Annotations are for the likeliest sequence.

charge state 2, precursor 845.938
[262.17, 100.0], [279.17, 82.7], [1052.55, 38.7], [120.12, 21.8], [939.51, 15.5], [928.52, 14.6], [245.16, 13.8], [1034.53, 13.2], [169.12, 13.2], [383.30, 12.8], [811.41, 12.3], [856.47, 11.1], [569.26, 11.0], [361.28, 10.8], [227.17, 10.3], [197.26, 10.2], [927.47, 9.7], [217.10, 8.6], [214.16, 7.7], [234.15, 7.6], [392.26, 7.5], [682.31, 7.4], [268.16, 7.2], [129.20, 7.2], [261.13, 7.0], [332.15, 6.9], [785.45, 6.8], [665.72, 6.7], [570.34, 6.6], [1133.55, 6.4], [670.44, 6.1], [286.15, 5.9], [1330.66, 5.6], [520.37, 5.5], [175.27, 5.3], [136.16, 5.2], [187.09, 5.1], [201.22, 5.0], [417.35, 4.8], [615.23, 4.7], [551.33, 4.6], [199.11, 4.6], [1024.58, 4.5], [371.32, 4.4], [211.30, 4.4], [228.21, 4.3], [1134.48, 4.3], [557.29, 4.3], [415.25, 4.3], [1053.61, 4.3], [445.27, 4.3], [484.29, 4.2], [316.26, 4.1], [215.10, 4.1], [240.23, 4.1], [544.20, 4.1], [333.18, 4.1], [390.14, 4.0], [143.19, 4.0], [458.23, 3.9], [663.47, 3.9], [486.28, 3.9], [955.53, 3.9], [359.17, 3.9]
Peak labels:
136.16	Y immonium
234.15	a2+
245.16	b2-NH3+
261.13	y2-H2O+
262.17	b2+
279.17	y2+
361.28	b3+
392.26	y3+
458.23	b4+
520.37	y4+
557.29	b5+
1024.58	b10-H2O+
1330.66	y12+
Matches: {"FNVPVADADLEKLPY": "50%", "FNVPVADADIEKLPY": "50%"}
The I/L forms fit the peaks equally well.

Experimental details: Sample conditions: organism: Salmonella enterica serovar Typhimurium; material: cells; medium: M9CA medium with glucose. Protease used: trypsin. Instrument used: Orbitrap Fusion Lumos. Fragments were measured at unit resolution, so match them within 0.5 m/z.